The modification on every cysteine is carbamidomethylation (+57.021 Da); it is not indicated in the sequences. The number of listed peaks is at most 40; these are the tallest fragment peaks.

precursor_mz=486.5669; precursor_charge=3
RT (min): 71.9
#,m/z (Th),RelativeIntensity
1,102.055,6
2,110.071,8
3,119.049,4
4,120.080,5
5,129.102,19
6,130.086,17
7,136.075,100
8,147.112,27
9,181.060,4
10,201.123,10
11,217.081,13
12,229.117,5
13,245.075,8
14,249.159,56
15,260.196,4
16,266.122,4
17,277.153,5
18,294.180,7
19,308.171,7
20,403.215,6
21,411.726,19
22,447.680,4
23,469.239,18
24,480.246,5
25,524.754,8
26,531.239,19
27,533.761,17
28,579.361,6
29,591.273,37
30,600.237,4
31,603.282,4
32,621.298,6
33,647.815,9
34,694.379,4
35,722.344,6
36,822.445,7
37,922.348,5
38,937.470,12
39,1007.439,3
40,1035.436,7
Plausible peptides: {"YIDEN[+0.9840]QDRYIK": "99%"}
PTMs: deamidation on N5
Calculated monoisotopic mass: 1456.6834 Da
Bond coverage: 10 of 10
From protein: Cytosolic non-specific dipeptidase (CNDP2, Q96KP4)
Location: 10-20
Protein's organism: Homo sapiens
Order not shown by the fragments: none
Ions assigned:
102.055 immonium E
129.102 y1-H2O
130.086 y1-NH3
136.075 immonium Y
147.112 y1
201.123 internal-ID-CO
217.081 internal-DE-CO
229.117 internal-ID
245.075 internal-DE
249.159 a2
260.196 y2
277.153 b2
403.215 y6-NH3 2+
411.726 y6 2+
469.239 y7 2+
524.754 y8-H2O 2+
533.761 y8 2+
579.361 y4
591.273 y9 2+
647.815 y10 2+
694.379 y5
822.445 y6
937.470 y7
1007.439 a8
1035.436 b8

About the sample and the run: Sample source (organism): Homo sapiens. Conditions of this sample: material: colorectal tissue, microdissected cells (FFPE); clinical group: adenoma. Proteolytic enzyme: trypsin. Fragmentation was done with HCD.